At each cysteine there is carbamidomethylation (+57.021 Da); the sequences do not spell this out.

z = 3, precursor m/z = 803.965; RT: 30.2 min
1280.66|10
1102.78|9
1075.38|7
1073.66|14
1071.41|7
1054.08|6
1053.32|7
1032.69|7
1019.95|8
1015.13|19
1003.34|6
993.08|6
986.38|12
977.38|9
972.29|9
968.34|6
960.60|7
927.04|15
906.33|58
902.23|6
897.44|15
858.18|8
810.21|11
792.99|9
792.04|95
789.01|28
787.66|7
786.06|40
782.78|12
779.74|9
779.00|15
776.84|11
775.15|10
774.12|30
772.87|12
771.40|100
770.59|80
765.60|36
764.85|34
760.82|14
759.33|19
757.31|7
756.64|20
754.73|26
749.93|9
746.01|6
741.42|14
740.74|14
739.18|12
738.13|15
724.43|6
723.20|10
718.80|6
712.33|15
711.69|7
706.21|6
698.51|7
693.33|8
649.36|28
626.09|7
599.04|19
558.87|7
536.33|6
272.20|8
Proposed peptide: ASGSGSCNAPGS[+79.9663]PEGSSQLCS[+79.9663]PR
Assignment confidence: 0.95
PTMs: phosphorylation on S12 and phosphorylation on S21; Formula: C86H142N30O43P2S2; Calculated mass: 2408.8764 Da; Intensity explained: 50%; Bond coverage: 10 of 22; Protein match: Bridging integrator 2 (Bin2, D3Z6Q9); Residues: 419-441; Neutral mass: 2408.873 Da; Residues whose order the peaks leave open: A1-C7, N8-A9, P10-S12, P13-E14, Q18-L19, P22-R23
Annotated peaks: y2+ = 272.20, y9++ = 536.33, y4+ = 599.04, y11++ = 649.36, b16-H3PO4++ = 693.33, b15++ = 698.51, y13-H3PO4++ or y5+ = 712.33, y14-H3PO4++ or y13++ = 760.82, prec-H3PO4+++ = 771.40, b9-H2O+ = 774.12, b17-H2O++ = 776.84, b17++ = 786.06, b9+ = 792.04, b9+ iso1 = 792.99, y14++ = 810.21, b19-H2O++ = 897.44, y16++ = 902.23, b19++ = 906.33, y7+ = 927.04, b20++ = 986.38, b12-H3PO4+ = 1015.13, y9-H2O+ = 1053.32, y9+ = 1071.41

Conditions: Biological source: Mus musculus. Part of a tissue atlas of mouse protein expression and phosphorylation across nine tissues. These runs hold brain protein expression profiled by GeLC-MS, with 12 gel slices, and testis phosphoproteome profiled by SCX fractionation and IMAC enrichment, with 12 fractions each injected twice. Recorded for this sample: run type: fraction series; material: testis; extract: phosphopeptides, SCX-IMAC enrichment; fraction: 2. Enzyme used for proteolysis: trypsin. Which instrument and fragmentation? LTQ Orbitrap and CID. Expect fragment mass errors of up to 0.5 m/z.